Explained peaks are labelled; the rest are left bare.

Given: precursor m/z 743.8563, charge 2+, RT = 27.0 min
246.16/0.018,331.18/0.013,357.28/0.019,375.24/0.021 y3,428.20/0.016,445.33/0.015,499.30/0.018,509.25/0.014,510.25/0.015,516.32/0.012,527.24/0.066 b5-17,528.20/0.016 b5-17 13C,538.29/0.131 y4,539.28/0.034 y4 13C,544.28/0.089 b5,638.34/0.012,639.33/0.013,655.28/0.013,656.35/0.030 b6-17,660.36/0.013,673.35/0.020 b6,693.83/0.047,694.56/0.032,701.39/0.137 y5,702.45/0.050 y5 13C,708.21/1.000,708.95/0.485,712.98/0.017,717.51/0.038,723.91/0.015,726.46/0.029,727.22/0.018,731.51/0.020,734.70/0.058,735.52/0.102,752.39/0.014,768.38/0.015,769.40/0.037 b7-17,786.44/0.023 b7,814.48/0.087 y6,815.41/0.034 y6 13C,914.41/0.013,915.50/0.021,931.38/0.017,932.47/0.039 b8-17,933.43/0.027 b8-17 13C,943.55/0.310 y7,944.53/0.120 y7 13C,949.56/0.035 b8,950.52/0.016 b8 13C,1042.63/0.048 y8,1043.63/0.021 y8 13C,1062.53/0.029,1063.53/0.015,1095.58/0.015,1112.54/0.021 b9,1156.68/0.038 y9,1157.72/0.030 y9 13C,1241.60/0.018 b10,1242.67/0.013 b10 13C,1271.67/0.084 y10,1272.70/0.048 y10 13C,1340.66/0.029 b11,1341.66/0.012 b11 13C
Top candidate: TNDNVELYYEVK
Confidence: 99%
Competing matches: nothing close
Modifications: none
Calculated mass: 1485.6987 Da
Mass error: -0.5 ppm
Cleavages seen: 10 of 11
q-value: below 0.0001
Species: Eubacterium limosum
Precursor neutral mass: 1485.698 Da
Residues the ladder does not order: T1-N2

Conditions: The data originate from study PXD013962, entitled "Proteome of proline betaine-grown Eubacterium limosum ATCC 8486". Taxonomy: Eubacterium limosum. Recorded for this sample: strain: ATCC 8486; material: cells; medium: defined medium with 50 mM proline betaine; treatment: growth substrate proline betaine. For digestion, trypsin was used. Note that the instrument was Orbitrap Fusion. Expect fragment mass errors of up to 0.5 m/z.